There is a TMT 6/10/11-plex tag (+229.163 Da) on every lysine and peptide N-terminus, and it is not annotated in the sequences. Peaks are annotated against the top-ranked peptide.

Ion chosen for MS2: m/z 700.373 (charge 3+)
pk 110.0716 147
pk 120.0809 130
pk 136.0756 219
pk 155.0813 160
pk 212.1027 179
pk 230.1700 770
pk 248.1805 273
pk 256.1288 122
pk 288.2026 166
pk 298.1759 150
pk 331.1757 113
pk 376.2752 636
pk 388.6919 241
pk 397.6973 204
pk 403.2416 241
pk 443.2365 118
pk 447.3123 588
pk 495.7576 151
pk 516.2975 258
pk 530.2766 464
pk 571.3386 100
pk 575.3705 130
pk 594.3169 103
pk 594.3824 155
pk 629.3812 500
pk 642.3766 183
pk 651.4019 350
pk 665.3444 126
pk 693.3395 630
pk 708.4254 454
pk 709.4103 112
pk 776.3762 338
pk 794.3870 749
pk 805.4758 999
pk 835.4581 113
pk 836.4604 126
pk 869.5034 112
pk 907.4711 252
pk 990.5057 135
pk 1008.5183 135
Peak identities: 376.2752: y1; 447.3123: y2; 594.3824: y3; 651.4019: y4; 708.4254: y5; 805.4758: y6; 403.2416: y6^2+; 530.2766: b4; 693.3395: b5; 794.3870: b6; 907.4711: b7; 1008.5183: b8; 776.3762: b6-18; 990.5057: b8-18; 665.3444: a5; 155.0813: internal PG; 212.1027: internal NP; 120.0809: imm. F; 136.0756: imm. Y; 230.1700: cleaved tag
Ranking:
  DGGAYTLTATNPGGFAK (99%)
PTMs: only the fixed ones
Calculated monoisotopic mass: 2098.1101 Da
Intensity explained: 69%
Protein's organism: Equus caballus

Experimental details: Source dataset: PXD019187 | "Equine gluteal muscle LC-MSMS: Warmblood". organism=Equus caballus. Conditions of this sample: strain: Warmblood; material: gluteus medius muscle; mixed groups: myofibrillar myopathy and control horses in one TMT10 set; extract: RIPA buffer protein extract, tryptic peptides. Digestion: trypsin. Instrument of acquisition: Q Exactive HF.